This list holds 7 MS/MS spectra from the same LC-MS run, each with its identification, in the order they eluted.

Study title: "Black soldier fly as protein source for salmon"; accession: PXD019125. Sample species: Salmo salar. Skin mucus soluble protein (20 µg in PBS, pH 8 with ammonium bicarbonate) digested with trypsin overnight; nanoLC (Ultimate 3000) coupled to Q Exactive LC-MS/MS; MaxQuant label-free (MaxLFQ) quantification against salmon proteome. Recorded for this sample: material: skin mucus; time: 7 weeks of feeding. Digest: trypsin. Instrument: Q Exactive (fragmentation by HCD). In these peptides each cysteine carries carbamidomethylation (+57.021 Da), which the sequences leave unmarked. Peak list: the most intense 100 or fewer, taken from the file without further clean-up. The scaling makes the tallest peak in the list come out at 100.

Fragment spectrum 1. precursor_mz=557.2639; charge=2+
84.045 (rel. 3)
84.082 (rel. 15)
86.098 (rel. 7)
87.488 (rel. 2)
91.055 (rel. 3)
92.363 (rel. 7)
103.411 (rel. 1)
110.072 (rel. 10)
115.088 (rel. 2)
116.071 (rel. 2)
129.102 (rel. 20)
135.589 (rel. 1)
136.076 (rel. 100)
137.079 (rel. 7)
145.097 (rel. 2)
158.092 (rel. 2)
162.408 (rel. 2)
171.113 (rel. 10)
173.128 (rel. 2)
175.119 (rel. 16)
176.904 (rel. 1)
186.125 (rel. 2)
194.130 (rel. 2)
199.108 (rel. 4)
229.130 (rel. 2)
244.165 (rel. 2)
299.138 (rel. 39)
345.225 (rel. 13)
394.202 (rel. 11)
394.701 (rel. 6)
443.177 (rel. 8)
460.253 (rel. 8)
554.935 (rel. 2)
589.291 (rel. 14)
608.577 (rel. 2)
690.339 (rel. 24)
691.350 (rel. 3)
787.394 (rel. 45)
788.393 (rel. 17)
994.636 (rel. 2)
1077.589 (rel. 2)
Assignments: 175.119 y1 +R; 345.225 y3 +VA; 460.253 y4 +D; 589.291 y5 +E; 690.339 y6 +T; 787.394 y7 +P; 394.202 y7++; 158.092 y1-NH3; 229.130 y2-NH3; 299.138 a2; 171.113 internal VA; 199.108 internal PT; 443.177 internal PTED; 84.045 immonium E-H2O; 136.076 immonium Y; 137.079 immonium Y 13C; 394.701 y7++ 13C; 788.393 y7 13C
Peptide matches:
1. YYPTEDVAR (prob. 0.99)

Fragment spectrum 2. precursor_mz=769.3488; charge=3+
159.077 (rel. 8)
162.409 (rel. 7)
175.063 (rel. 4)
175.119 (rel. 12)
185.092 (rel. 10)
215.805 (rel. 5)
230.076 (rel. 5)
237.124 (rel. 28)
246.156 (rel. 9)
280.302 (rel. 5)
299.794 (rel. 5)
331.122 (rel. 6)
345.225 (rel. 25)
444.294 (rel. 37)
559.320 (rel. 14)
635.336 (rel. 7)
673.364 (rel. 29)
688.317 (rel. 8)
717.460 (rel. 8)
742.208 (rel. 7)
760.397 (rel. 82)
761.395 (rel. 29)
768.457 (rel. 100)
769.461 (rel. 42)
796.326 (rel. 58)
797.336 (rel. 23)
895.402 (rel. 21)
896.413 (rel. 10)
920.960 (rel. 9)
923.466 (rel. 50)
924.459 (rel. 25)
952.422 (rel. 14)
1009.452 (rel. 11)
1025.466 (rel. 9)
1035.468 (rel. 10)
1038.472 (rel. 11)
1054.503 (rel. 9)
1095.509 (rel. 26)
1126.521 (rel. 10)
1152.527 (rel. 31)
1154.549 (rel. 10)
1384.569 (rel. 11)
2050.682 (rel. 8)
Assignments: 175.119 y1 +R; 246.156 y2 +A; 345.225 y3 +V; 444.294 y4 +V; 559.320 y5 +D; 673.364 y6 +N; 760.397 y7 +S; 923.466 y8 +Y; 1095.509 y10 +GD; 1152.527 y11 +G; 796.326 b6; 895.402 b7 +V; 952.422 b8 +G; 1035.468 b9-H2O; 237.124 a2; 159.077 internal GT; 230.076 internal ND; 761.395 y7 13C; 797.336 b6 13C; 896.413 b7 13C
Peptide matches:
1. TYERMDVGTTGGDYSNDVVAR (prob. 0.99)

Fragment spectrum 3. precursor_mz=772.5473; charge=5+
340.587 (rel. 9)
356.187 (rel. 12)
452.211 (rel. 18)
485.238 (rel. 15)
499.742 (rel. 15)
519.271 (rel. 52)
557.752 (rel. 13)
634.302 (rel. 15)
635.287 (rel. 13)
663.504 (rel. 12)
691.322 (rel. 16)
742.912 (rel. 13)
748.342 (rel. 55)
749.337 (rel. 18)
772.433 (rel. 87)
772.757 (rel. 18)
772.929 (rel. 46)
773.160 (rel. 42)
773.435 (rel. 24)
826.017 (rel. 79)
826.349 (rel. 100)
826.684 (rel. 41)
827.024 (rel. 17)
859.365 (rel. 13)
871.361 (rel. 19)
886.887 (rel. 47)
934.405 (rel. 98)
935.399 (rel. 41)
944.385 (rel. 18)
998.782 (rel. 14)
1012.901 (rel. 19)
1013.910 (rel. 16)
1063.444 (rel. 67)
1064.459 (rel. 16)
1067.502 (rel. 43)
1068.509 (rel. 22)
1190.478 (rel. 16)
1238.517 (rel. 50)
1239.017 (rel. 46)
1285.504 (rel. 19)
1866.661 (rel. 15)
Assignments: 519.271 y4; 634.302 y5 +D; 691.322 y6 +G; 748.342 y7 +G; 934.405 y9 +GE; 1063.444 y10 +E; 944.385 y16++; 1012.901 y17++ +H; 1238.517 y21++; 826.017 y21+++; 557.752 b10++; 859.365 y8-H2O; 356.187 b4-H2O; 452.211 internal PPQE; 826.349 y21+++ 13C; 826.684 y21+++ 13C2; 827.024 y21+++ 13C3; 1239.017 y21++ 13C
Peptide matches:
1. STKGPFAQCHAVVPPQEHFEECMKEGEGGDALCR (prob. 0.90)

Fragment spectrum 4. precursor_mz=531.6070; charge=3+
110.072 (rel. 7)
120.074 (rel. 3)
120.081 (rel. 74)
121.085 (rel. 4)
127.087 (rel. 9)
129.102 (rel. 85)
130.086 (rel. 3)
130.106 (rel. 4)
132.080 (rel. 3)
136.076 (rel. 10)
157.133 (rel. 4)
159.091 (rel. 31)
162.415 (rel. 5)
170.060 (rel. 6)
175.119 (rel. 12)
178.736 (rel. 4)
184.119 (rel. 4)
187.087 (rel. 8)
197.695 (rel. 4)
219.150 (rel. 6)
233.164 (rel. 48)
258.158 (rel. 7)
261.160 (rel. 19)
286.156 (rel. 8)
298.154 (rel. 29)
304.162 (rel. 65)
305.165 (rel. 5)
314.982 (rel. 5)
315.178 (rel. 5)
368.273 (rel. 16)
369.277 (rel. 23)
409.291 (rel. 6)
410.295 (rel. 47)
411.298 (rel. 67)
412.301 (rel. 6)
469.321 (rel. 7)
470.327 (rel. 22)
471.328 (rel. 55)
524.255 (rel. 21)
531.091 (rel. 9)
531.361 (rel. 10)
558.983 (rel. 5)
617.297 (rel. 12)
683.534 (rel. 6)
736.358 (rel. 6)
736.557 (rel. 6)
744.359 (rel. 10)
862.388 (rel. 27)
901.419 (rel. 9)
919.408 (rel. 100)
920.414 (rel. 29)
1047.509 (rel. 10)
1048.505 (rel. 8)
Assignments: 175.119 y1 +R; 304.162 y2 +E; 862.388 y8; 919.408 y9 +G; 1047.509 y10 +K; 524.255 y10++; 617.297 y11++ +W; 261.160 b2 +IF; 233.164 a2; 258.158 internal VW-CO; 286.156 internal VW; 120.081 immonium F; 159.091 immonium W; 121.085 immonium F 13C; 305.165 y2 13C; 920.414 y9 13C; 1048.505 y10 13C
Peptide matches:
1. IFVWKGPSASTDER (prob. 0.99)

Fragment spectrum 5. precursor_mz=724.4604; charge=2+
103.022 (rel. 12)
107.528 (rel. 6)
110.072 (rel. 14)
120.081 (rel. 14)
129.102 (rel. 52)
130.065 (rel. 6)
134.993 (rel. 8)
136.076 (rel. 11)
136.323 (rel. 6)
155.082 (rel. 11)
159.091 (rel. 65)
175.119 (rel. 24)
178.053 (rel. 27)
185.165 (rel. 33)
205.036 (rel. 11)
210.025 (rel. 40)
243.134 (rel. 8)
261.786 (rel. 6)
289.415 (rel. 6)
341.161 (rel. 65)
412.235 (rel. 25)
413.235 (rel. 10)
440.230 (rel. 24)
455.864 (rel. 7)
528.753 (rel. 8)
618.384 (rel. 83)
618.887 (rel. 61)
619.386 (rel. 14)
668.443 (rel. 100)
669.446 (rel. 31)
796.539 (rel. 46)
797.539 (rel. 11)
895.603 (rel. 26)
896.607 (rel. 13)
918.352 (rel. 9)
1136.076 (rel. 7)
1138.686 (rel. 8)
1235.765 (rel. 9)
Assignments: 175.119 y1 +R; 668.443 y6; 796.539 y7 +K; 895.603 y8 +V; 1235.765 y11 +PGW; 618.384 y11++; 185.165 a2; 155.082 internal PG; 341.161 internal PGW; 440.230 internal VPGW; 159.091 immonium W; 618.887 y11++ 13C; 619.386 y11++ 13C2; 669.446 y6 13C; 797.539 y7 13C; 896.607 y8 13C
Peptide matches:
1. LVPGWVKPIIIGR (prob. 0.90)

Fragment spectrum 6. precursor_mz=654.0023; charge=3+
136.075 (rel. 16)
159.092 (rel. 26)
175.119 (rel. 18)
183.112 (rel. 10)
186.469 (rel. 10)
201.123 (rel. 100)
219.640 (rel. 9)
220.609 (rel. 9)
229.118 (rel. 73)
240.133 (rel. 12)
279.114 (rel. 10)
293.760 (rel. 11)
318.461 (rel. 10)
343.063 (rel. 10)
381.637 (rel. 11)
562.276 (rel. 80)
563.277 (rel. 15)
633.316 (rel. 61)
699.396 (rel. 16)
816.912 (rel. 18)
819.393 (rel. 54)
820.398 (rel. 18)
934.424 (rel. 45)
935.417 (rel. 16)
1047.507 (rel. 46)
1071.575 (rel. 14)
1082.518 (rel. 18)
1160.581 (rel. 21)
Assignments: 175.119 y1 +R; 562.276 y5; 633.316 y6 +A; 819.393 y7 +W; 934.424 y8 +D; 1047.507 y9 +L; 1160.581 y10 +L; 816.912 y14++; 229.118 b2 +VE; 201.123 a2; 159.092 immonium W; 563.277 y5 13C; 820.398 y7 13C
Peptide matches:
1. VEVSQEKLLDWAGCVAR (prob. 0.99)

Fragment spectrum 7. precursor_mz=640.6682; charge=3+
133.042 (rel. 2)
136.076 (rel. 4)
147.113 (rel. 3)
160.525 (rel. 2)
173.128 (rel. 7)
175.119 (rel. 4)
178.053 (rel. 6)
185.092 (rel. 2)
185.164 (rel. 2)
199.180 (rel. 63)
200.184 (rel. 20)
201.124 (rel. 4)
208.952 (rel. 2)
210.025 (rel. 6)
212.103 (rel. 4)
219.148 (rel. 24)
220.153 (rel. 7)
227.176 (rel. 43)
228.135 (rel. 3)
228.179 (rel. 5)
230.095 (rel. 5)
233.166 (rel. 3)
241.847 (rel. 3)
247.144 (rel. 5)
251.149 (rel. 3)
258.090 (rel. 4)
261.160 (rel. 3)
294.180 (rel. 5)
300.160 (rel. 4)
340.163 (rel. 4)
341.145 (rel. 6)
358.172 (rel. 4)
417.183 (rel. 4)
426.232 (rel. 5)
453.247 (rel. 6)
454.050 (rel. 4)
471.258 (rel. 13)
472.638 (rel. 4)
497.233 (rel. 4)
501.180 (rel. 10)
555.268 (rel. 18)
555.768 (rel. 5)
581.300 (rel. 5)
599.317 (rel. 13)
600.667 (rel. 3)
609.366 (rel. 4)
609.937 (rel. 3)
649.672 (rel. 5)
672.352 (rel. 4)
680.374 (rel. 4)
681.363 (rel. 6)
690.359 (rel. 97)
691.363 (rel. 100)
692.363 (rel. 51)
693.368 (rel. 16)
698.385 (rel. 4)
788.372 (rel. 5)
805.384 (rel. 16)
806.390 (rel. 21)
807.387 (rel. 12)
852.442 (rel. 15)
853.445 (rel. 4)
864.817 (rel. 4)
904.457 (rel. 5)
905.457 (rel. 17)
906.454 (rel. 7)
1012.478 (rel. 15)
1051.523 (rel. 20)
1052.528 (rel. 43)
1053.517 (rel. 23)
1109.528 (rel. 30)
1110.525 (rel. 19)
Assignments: 147.113 y1 +K; 294.180 y2 +F; 609.366 y5 +TTL; 852.442 y8 +GGE; 1012.478 y9 +C; 1109.528 y10 +P; 555.268 y10++; 358.172 b3 +QTQ; 471.258 b4 +I; 599.317 b5 +Q; 698.385 b6 +V; 212.103 b2-H2O; 340.163 b3-H2O; 341.145 b3-NH3; 453.247 b4-H2O; 581.300 b5-H2O; 680.374 b6-H2O; 681.363 b6-NH3; 1051.523 b9-NH3; 501.180 internal PCGGE; 133.042 immonium C(cam); 555.768 y10++ 13C; 853.445 y8 13C; 1110.525 y10 13C
Peptide matches:
1. QTQIQVLPCGGETTLFK (prob. 0.99)